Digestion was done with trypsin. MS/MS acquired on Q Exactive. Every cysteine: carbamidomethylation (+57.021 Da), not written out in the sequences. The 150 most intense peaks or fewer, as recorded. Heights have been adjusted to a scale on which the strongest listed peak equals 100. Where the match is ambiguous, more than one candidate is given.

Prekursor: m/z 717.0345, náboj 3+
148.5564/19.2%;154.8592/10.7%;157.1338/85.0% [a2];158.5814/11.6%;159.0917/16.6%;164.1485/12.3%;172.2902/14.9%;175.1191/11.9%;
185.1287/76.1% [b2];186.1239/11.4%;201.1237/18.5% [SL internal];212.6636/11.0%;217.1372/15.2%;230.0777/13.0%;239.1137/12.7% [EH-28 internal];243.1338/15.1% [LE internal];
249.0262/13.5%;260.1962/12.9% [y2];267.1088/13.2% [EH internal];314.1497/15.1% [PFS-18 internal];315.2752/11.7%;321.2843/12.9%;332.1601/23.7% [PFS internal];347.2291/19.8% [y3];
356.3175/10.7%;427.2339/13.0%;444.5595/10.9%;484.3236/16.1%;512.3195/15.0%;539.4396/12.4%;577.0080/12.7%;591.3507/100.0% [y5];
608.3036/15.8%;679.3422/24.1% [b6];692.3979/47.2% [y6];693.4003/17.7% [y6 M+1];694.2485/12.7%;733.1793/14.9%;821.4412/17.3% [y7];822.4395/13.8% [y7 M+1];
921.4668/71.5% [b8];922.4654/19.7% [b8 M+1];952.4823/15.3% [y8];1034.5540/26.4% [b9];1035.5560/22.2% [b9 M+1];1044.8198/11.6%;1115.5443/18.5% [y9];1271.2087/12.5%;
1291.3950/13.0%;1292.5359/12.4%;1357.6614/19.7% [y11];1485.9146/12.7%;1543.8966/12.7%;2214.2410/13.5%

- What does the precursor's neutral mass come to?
  From (m/z − 1.00728) × 3 we get 2148.082 Da.

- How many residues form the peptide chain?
  Residue count: 18.

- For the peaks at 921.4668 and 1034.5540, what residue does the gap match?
  Delta = 113.0872; match: leucine or isoleucine (L/I) (residue mass 113.0841).

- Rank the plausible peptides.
  IAEVEHLELYMETPFSLK 99%

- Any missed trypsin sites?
  There are none.

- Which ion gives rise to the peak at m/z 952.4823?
  m/z: 952.4823 | Ion: y8 | Description: the last 8 residues (METPFSLK), charge 1+